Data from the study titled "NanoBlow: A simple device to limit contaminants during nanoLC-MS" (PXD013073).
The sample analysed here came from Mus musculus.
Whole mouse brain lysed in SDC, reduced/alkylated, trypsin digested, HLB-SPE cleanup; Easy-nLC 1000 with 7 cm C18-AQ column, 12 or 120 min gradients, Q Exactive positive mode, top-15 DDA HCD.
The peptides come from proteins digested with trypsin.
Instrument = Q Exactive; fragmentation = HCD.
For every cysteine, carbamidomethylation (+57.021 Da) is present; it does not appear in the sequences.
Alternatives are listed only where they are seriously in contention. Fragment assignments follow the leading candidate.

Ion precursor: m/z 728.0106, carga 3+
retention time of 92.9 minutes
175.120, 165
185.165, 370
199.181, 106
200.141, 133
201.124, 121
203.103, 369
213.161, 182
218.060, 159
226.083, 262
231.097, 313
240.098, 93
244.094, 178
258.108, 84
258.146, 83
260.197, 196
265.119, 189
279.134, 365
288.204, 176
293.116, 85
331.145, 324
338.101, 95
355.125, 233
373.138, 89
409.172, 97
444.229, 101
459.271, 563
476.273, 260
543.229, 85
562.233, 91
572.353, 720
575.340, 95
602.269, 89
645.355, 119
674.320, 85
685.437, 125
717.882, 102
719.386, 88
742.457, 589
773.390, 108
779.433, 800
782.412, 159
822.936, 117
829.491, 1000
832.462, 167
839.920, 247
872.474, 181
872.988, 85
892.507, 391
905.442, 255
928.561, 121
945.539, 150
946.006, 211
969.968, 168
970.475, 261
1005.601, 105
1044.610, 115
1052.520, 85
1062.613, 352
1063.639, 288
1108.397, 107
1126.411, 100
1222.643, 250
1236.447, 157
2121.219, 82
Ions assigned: 175.120 (y1) | 226.083 (b2-18) | 244.094 (b2) | 258.146 (internal SGI) | 265.119 (internal LE[Cation:Na]) | 288.204 (y2) | 355.125 (b3-18) | 373.138 (b3) | 459.271 (y4) | 572.353 (y5) | 685.437 (y6) | 717.882 (y13^2+) | 742.457 (y7) | 782.412 (y14^2+) | 829.491 (y8) | 839.920 (y15^2+) | 905.442 (y16^2+) | 928.561 (y9) | 969.968 (y17^2+) | 970.475 (y17^2+ M+1) | 1108.397 (b9-18) | 1126.411 (b9) | 1236.447 (b10-18)
Proposed sequence: ENEMDENLEQVSGIIGNLR with a sodium ion in place of a proton (+21.982 Da) (unlocalised)
Match confidence: strong
Protein: Synaptosomal-associated protein 25 (Snap25, P60879)
Position in protein: 143-161
Taxon: Mus musculus
Measured neutral mass: 2181.010 Da